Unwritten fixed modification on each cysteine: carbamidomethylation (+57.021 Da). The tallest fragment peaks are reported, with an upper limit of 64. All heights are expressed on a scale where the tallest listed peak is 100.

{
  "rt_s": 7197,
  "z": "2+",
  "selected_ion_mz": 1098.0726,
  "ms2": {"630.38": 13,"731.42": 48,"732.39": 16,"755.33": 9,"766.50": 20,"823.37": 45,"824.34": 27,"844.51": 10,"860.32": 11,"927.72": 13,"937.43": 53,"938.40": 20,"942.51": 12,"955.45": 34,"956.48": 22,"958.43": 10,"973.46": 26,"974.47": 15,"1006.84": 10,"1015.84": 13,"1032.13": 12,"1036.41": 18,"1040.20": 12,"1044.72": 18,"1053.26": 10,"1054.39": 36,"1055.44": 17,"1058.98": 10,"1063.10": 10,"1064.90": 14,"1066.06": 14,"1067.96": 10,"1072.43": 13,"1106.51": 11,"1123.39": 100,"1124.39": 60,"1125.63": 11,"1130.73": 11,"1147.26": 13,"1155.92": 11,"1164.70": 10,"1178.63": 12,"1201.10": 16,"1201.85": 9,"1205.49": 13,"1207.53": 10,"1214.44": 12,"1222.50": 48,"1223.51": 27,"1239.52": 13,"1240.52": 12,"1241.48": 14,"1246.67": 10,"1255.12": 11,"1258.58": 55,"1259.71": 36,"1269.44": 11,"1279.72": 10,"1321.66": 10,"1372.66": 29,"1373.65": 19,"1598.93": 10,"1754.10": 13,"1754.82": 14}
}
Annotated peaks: y10 1123.39, y10 isotope 1124.39, b11 1258.58, y9 937.43, a7 731.42, y11 1222.50, y8 823.37, b11 isotope 1259.71, b9-H2O 955.45, b12 1372.66, y8 isotope 824.34, y11 isotope 1223.51, b9 973.46, y9 isotope 938.40, b12 isotope 1373.65, b9 isotope 974.47, y11-NH3 1205.49, b10 1072.43, b8 860.32
Putative peptide: EVITTSKTIVWNGPAGVFEF
Reliability: 0.90
Mods: none
Calculated mass: 2194.1310 Da
Precursor mass error: -0.2 ppm
Explained intensity: 54%
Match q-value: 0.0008
Organism: Schizosaccharomyces pombe
Cleavage: one end was not made by the enzyme
Order not fixed by the main ion series: E1-T8, G13-F20

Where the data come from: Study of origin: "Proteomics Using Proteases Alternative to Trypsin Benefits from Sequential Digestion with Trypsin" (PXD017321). The sample originates from Schizosaccharomyces pombe OY26. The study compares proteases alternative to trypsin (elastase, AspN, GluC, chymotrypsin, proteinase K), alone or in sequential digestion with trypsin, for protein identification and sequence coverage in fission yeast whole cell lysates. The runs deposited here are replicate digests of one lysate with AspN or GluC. Cells lysed in RIPA with protease inhibitors, short in-gel run on 4-12% Bis-Tris gel, reduction/alkylation, in-gel digestion (AspN or GluC, 16 h), C18 StageTip desalting; nanoLC C18 110 min gradient, Orbitrap Elite, top-20 CID in ion trap. Experimental condition: strain: oy26; material: whole cell lysate; extract: in-gel digest with AspN. Enzymatic digestion was performed using Asp-N. Instrument: LTQ Orbitrap Elite; fragmentation: CID. Low-resolution MS/MS; allow 0.5 m/z on fragment masses.